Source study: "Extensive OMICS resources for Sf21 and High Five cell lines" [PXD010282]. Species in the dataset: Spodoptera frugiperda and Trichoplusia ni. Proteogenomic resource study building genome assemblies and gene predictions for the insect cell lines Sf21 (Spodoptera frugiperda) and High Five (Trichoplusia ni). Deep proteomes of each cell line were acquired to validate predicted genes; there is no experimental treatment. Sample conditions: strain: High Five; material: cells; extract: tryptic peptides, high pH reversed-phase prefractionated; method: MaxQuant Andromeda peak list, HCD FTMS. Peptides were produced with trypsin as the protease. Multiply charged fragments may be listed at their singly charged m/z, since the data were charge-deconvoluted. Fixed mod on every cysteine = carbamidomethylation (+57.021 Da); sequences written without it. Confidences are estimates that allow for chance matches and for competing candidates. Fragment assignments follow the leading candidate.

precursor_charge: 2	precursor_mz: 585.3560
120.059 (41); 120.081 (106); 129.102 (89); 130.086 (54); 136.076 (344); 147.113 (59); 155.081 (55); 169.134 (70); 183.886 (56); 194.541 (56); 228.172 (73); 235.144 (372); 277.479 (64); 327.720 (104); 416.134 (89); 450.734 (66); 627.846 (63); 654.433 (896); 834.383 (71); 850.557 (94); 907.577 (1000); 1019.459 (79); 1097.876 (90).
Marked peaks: y9 = 907.577; y6 = 654.433; a2 = 235.144; imm Y = 136.076; y6++ = 327.720; y8 = 850.557; int GP = 155.081
Peptide: VYGPVPVGLIR
Conf.: strong, 90%
Competing matches: none
PTMs: none
Formula: C56H92N14O13
Monoisotopic mass: 1168.6968 Da
Precursor mass error: +0.5 ppm
Matched intensity: 72%
Backbone bonds with an ion: 3 of 10
Protein: Mitochondrial inner membrane protease subunit (LOC113508521, A0A7E5X2H8)
Neutral mass: 1168.697 Da